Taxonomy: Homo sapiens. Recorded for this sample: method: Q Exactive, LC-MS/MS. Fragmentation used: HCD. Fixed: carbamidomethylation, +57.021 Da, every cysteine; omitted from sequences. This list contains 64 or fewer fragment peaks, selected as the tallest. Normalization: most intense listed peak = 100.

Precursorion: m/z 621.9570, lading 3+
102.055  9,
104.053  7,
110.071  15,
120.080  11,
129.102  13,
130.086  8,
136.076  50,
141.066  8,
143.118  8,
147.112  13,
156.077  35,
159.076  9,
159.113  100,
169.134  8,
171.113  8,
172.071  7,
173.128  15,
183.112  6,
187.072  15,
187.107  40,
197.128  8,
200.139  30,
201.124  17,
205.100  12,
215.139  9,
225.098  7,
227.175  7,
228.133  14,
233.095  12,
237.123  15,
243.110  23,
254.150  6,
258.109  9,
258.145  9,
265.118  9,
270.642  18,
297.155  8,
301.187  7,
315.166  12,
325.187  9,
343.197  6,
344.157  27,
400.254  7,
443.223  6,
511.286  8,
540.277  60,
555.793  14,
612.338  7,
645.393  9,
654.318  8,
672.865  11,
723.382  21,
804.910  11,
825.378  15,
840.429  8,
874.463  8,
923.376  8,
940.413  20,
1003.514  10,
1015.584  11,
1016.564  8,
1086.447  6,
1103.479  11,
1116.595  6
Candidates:
- SVAGLTMTYDGNNPVTSH: 99%
Modified residues: none
Molecular formula: C78H122N22O29S
Calculated mass: 1862.8469 Da
Intensity explained: 70%
Protein: Solute carrier organic anion transporter family member 1B1 (SLCO1B1, Q9Y6L6)
Location: 434-451
Organism: Homo sapiens
Order taken from the database: S1-V2, L5-T8, G11-N12
Identified fragments:
  156.077 y1
  243.110 y2
  344.157 y3
  443.223 y4
  540.277 y5
  270.642 y5^2
  654.318 y6
  825.378 y8
  940.413 y9
  1103.479 y10
  187.107 b2
  258.145 b3
  315.166 b4
  225.098 y2-H2O
  923.376 y9-NH3
  1086.447 y10-NH3
  297.155 b4-H2O
  511.286 b6-H2O
  159.113 a2
  143.118 internal VA-CO
  169.134 internal PV-CO
  171.113 internal VA
  172.071 internal GN
  173.128 internal VT-CO
  183.112 internal VT-H2O
  197.128 internal PV
  201.124 internal VT
  205.100 internal TM-CO
  215.139 internal LT
  228.133 internal VAG
  233.095 internal TM
  237.123 internal TY-CO
  265.118 internal TY
  343.197 internal AGLT
  104.053 imm(M)
  110.071 imm(H)
  136.076 imm(Y)